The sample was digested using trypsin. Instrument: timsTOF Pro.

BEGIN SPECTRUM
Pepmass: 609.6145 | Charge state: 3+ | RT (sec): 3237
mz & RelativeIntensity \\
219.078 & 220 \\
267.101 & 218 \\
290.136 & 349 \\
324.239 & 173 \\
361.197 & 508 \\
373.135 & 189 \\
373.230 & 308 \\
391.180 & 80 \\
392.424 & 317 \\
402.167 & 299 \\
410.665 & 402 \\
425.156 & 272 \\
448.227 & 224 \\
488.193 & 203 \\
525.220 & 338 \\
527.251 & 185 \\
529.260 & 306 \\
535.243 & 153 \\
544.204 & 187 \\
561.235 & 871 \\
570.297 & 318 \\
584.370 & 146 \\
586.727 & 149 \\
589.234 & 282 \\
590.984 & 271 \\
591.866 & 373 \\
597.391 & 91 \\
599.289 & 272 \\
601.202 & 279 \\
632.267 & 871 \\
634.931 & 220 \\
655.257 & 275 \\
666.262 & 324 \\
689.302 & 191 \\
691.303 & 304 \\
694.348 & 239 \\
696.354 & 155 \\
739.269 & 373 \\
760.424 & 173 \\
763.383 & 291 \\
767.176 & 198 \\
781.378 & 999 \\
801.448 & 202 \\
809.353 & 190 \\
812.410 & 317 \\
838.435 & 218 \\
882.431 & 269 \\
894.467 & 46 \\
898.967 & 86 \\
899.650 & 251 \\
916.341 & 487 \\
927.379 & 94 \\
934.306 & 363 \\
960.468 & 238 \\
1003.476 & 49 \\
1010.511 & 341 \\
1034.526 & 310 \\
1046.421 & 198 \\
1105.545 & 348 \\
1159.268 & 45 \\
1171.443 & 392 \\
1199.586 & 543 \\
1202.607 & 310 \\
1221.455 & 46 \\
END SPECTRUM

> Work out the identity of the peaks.
b2	219.078
y2	361.197
internal-AGED	373.135
b5-17	544.204
b5	561.235
b6	632.267
b7	689.302
y4	694.348
y5	781.378
y6	894.467
b9-17	916.341

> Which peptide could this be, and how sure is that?
SMENVAGEDLSWFWR
Certainty: 99%
Alternative assignments: none in contention